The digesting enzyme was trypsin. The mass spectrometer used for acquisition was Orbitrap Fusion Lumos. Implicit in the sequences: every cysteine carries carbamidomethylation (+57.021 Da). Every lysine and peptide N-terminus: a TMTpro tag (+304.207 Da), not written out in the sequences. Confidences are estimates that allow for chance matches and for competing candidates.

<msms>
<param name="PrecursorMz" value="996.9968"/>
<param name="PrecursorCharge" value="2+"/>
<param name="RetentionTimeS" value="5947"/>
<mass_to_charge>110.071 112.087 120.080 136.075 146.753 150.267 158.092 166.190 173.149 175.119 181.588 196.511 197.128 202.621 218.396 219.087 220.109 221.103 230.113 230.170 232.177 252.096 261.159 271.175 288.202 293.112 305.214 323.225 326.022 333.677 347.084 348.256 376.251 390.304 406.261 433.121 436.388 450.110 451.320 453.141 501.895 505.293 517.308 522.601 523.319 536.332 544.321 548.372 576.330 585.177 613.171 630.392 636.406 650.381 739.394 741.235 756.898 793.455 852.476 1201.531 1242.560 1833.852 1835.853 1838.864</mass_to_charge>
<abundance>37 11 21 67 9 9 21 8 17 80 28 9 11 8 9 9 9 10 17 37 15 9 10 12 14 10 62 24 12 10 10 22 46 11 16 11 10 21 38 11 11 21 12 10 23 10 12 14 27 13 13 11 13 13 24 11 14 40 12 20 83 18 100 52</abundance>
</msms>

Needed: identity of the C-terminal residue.
Arginine, symbol R.

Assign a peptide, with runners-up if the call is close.
AFLDCCEYITQLR - very strong

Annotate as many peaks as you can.
175.12: y1+
288.20: y2+
517.31: y4+
630.39: y5+
793.46: y6+
1242.56: y9+
376.25: b1+
523.32: b2+
636.41: b3+
158.09: y1-NH3+
271.18: y2-NH3+
348.26: a1+
450.11: int. CCE
453.14: int. CEY
613.17: int. CCEY
112.09: Imm-R-NH3
120.08: Imm-F
136.08: Imm-Y
305.21: whole tag

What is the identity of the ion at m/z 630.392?
m/z 630.392 is assigned as y5+, that is, the last 5 residues (ITQLR), charge 1+.

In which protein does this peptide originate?
Complement C3 (C3, Q2UVX4, Bos taurus), residues 721 to 733.

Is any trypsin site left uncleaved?
None present.

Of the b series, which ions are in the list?
b1, b2 and b3.